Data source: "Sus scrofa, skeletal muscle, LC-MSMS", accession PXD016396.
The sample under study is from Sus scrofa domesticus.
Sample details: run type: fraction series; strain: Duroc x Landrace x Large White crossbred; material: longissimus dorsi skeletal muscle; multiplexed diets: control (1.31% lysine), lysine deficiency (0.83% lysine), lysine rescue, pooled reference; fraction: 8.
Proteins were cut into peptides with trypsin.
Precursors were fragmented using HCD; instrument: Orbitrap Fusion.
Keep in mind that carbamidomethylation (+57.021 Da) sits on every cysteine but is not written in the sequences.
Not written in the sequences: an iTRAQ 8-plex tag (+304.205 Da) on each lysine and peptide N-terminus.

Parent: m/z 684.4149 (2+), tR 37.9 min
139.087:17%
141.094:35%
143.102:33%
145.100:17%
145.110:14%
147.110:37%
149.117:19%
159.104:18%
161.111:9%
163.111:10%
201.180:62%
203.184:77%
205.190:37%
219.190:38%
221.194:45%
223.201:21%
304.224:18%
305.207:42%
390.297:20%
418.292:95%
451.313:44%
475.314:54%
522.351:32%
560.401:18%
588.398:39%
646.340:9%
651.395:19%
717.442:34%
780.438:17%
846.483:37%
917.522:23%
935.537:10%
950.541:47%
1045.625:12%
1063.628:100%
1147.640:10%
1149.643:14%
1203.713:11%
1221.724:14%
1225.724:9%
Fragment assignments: {"y1 +K": 451.313, "y2 +A": 522.351, "y3 +E": 651.395, "y4 +E": 780.438, "y6 +GL": 950.541, "b1 +L": 418.292, "b2 +G": 475.314, "b3 +L": 588.398, "b4 +E": 717.442, "b5 +E": 846.483, "b6 +A": 917.522, "a1": 390.297, "a3": 560.401}
Candidate peptides:
- LGLEEAK | high, 99%
Modifications: only the fixed ones
Chemical formula: C47[13C]14H106N14[15N]2O18
Calculated monoisotopic mass: 1366.8281 Da
Precursor error: -9.4 ppm
Explained intensity: 39%